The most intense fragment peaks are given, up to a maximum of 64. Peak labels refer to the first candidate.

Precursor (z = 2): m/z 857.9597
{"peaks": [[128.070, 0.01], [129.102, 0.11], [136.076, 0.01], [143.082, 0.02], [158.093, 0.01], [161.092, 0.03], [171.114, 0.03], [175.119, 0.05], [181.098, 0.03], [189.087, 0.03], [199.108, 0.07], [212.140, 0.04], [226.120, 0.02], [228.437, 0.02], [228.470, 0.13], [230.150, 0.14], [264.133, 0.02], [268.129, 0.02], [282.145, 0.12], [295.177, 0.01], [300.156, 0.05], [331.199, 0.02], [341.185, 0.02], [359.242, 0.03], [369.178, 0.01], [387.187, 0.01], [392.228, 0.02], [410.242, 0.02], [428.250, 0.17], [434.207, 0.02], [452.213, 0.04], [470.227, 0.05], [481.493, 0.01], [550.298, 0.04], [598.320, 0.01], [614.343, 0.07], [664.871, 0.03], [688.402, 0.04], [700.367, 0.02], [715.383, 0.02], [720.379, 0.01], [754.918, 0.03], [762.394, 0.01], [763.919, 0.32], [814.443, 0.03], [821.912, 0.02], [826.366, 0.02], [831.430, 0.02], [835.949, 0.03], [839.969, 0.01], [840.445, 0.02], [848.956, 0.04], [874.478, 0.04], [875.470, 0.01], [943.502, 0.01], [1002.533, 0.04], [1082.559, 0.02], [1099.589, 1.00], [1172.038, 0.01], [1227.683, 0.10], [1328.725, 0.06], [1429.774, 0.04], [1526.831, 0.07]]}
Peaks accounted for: 158.093 y1-NH3+; 161.092 a2+; 171.114 int. TP-CO; 175.119 y1+; 181.098 int. TP-H2O; 189.087 b2+; 199.108 int. TP; 212.140 int. TK-H2O; 226.120 int. PQ; 230.150 int. TK; 268.129 b3-H2O+; 282.145 int. TPT-H2O; 300.156 int. TPT; 331.199 int. TTK; 359.242 y3+; 369.178 b4-H2O+; 387.187 b4+; 428.250 int. PTTK; 470.227 b5-H2O+; 550.298 y9++; 598.320 b6-H2O+; 614.343 y10++; 664.871 y11++; 688.402 y6+; 715.383 y12++; 754.918 y13-H2O++; 762.394 b14-NH3++; 763.919 y13++; 814.443 y14++; 848.956 parent-H2O++; 874.478 y7+; 1002.533 y8+; 1082.559 y9-NH3+; 1099.589 y9+; 1227.683 y10+; 1328.725 y11+; 1429.774 y12+; 1526.831 y13+
Peptide call: STPTTKPQWSLELAR (confidence 0.99)
Mods: none | Theoretical neutral mass: 1713.9050 Da | Matched intensity: 81% | Cleavages seen: 11 of 14 | Protein: Transcription initiation factor TFIID subunit 2 (TAF2, Q6P1X5) | Protein positions: 1095-1109 | Organism: Homo sapiens

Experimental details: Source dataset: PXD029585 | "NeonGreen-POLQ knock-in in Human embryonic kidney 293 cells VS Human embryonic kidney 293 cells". The biological source of the sample is Homo sapiens. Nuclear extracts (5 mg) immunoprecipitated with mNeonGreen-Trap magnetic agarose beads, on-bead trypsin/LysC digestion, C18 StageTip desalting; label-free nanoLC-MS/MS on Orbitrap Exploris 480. Conditions of this sample: strain: HEK-293T; material: nuclear extract; extract: mNeonGreen-Trap immunoprecipitation. Peptides were produced with trypsin as the protease. Instrument used: Orbitrap Exploris 480. Fragmentation used: HCD.